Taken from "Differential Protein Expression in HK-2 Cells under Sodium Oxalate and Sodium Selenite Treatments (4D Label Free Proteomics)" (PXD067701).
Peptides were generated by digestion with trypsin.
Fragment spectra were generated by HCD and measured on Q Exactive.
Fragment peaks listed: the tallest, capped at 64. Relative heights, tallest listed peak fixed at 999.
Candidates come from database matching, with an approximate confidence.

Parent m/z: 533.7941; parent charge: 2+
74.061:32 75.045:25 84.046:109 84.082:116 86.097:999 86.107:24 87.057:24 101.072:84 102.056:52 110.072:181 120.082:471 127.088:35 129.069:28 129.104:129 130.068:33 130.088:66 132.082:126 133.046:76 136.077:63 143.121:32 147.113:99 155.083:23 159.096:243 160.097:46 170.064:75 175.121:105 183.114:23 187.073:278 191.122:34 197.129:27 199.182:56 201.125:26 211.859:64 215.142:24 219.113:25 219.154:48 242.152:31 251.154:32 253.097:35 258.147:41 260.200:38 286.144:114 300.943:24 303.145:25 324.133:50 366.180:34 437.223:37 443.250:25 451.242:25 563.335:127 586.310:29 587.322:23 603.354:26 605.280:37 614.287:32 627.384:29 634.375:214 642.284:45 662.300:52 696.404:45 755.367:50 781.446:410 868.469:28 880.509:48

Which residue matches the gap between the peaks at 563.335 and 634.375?
Peak-to-peak difference 71.040; matches alanine (A), residue mass 71.037.

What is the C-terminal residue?
Arginine, written R.

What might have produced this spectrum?
DAVFAFQLR
How sure: 98%

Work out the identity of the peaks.
y1 = 175.12; y4 = 563.34; y5 = 634.38; y6 = 781.45; y7 = 880.51; b2 = 187.07; b3 = 286.14; a3 = 258.15; int. FA-CO = 191.12; int. FA = 219.11; int. QL = 242.15; immonium Q-NH3 = 84.05; immonium L/I = 86.10; immonium Q = 101.07; immonium F = 120.08

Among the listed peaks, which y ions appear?
y1, y4, y5, y6 and y7.